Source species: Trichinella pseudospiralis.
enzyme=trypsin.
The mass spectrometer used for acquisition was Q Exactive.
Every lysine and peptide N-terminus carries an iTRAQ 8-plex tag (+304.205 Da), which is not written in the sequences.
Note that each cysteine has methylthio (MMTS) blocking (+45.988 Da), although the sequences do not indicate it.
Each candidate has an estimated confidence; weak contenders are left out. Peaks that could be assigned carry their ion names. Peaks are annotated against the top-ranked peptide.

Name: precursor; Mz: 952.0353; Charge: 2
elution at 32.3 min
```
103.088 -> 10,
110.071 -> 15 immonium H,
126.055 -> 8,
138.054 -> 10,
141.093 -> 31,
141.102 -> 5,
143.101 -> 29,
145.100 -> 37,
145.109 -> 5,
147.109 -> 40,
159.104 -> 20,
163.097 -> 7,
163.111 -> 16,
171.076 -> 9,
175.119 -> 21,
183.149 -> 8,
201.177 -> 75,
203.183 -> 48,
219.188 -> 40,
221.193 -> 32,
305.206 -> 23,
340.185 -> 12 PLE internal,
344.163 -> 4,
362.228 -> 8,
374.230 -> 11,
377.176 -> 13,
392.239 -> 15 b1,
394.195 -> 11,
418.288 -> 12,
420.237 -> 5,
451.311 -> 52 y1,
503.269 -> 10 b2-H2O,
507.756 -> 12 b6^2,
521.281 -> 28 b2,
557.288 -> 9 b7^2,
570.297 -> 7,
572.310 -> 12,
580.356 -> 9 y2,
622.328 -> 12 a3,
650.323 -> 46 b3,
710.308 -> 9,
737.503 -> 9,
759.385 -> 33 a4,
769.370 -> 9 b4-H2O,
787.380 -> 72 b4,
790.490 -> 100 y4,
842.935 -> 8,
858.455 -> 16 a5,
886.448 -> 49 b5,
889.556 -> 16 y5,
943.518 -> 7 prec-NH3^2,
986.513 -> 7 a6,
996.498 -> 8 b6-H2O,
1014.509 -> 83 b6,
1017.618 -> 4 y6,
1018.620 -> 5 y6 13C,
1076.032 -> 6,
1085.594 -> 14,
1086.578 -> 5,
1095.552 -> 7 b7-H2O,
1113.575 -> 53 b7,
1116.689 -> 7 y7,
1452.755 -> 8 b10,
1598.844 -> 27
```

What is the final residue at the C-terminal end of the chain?
That is lysine (K).

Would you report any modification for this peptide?
No.

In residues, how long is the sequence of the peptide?
11 residues in total.

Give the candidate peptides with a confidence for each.
SEEHVQVPLEK
Reliability: high

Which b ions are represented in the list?
b1, b2, b3, b4, b5, b6, b7 and b10.